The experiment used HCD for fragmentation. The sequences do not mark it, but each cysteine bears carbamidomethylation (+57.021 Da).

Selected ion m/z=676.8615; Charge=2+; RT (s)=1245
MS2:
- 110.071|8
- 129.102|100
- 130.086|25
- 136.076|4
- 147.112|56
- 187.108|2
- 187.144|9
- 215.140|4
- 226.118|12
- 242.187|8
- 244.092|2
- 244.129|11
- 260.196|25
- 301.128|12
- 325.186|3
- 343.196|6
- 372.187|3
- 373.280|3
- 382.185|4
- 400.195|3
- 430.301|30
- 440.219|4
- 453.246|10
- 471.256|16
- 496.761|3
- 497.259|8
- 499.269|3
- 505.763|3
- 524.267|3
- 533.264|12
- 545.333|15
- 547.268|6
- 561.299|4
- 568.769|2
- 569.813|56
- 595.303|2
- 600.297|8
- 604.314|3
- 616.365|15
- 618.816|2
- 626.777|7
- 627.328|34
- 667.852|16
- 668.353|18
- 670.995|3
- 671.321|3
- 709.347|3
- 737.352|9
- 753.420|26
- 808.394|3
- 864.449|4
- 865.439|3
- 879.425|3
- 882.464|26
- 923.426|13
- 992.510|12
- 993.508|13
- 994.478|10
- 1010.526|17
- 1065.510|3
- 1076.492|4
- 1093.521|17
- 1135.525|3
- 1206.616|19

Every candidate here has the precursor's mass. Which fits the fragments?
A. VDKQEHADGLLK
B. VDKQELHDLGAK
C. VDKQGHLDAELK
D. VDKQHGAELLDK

Which one? A, VDKQEHADGLLK. Ion matches (b and y): 21 for A, 11 for B, 12 for C and 9 for D.

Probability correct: 99%
Labelled peaks: 147.112 is y1, 260.196 is y2, 373.280 is y3, 430.301 is y4, 545.333 is y5, 616.365 is y6, 753.420 is y7, 882.464 is y8, 1010.526 is y9, 505.763 is y9^2, 569.813 is y10^2, 627.328 is y11^2, 343.196 is b3, 471.256 is b4, 600.297 is b5, 737.352 is b6, 808.394 is b7, 923.426 is b8, 1093.521 is b10, 547.268 is b10^2, 1206.616 is b11, 129.102 is y1-18, 130.086 is y1-17, 242.187 is y2-18, 864.449 is y8-18, 865.439 is y8-17, 992.510 is y9-18, 993.508 is y9-17, 496.761 is y9-18^2, 497.259 is y9-17^2, 561.299 is y10-17^2, 618.816 is y11-17^2, 325.186 is b3-18, 453.246 is b4-18, 1076.492 is b10-17, 595.303 is b11-17^2, 187.108 is a2, 667.852 is precursor-18^2, 668.353 is precursor-17^2, 244.092 is int ADG, 244.129 is int DK, 372.187 is int DKQ, 110.071 is Imm-H